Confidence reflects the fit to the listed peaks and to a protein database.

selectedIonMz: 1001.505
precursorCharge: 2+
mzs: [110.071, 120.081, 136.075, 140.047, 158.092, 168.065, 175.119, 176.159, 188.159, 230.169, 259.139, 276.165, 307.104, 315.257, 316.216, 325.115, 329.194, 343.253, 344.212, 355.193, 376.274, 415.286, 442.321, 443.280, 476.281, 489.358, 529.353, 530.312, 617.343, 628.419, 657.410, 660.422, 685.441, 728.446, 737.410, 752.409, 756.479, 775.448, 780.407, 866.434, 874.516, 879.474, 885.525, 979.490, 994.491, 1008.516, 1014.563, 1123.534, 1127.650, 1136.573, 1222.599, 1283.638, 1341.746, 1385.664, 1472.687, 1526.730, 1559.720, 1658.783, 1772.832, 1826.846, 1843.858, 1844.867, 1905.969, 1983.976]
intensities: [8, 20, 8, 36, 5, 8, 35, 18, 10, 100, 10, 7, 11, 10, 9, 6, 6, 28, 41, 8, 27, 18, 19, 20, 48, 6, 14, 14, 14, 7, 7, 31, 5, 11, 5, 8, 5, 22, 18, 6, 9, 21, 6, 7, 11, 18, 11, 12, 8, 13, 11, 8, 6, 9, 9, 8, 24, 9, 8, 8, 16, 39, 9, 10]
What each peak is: 230.17: cleaved tag, 476.28: y(4), 344.21: b(1), 175.12: y(1), 1559.72: y(13), 879.47: b(6), 120.08: Imm-F, 443.28: b(2), 1008.52: b(7), 780.41: b(5), 415.29: a(2), 530.31: b(3), 617.34: b(4), 1136.57: b(8), 1123.53: y(9), 994.49: y(8), 1222.60: y(10), 259.14: y(2)-NH3, 1658.78: y(14), 316.22: a(1), 1472.69: y(12), 1385.66: y(11), 1526.73: b(11), 752.41: a(5), 136.08: Imm-Y, 1283.64: b(9), 276.17: y(2), 866.43: y(7), 158.09: y(1)-NH3
Assignment: (+229.16)-NVSSYVEQFQDTVTR [0.99]
Chemical formula: C84[13C]4H137N22[15N]O30
Organism: Nematostella vectensis
Stretches of unproven order: Q10-D11, T12-V13

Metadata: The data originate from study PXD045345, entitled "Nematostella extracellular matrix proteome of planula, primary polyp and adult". The sample originates from Nematostella vectensis. Digestion of the proteins employed trypsin. Data were collected on Q Exactive.